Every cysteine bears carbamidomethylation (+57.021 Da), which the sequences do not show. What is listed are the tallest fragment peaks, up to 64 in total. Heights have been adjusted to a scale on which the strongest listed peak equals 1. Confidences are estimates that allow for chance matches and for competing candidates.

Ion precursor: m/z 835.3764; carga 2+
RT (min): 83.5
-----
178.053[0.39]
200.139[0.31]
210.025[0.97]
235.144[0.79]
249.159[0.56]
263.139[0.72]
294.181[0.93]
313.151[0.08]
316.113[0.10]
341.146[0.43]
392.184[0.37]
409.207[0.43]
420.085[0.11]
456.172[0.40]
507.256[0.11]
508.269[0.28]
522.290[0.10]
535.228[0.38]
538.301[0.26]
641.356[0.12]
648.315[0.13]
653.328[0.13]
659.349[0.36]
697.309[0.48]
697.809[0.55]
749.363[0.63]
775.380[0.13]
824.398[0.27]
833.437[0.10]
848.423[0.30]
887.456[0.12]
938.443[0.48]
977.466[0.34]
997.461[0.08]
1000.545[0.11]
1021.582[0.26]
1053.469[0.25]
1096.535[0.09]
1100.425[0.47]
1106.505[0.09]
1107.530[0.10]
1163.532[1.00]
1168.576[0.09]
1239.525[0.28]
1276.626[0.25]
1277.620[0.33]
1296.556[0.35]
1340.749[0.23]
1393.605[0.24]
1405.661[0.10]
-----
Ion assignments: y2 +FK at 294.181 | y3 +D at 409.207 | y4 +L at 522.290 | y5 +M at 653.328 | y7 +GN at 824.398 | y8 +N at 938.443 | y9 +D at 1053.469 | y11 +GE at 1239.525 | y12 +G at 1296.556 | y13 +P at 1393.605 | y13++ at 697.309 | y3-NH3 at 392.184 | y6-H2O at 749.363 | a2 at 249.159 | internal PGGE at 341.146 | internal PGGED at 456.172 | y13++ 13C at 697.809
Top candidate: LYPGGEDNGNMLDFK
Match probability: 99%
Elemental formula: C73H108N18O25S; Calculated monoisotopic mass: 1668.7454 Da; Precursor mass error: -4.3 ppm; Bond coverage: 10 of 14; From protein: GDH/6PGL endoplasmic bifunctional protein (LOC106582765, A0A1S3P282); Residues: 504-518; Organism: Salmo salar; Observed mass: 1668.738 Da

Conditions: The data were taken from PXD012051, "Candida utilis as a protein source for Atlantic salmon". The sample under study is from Salmo salar. Proteolysis was carried out with trypsin. The spectra were recorded on Q Exactive.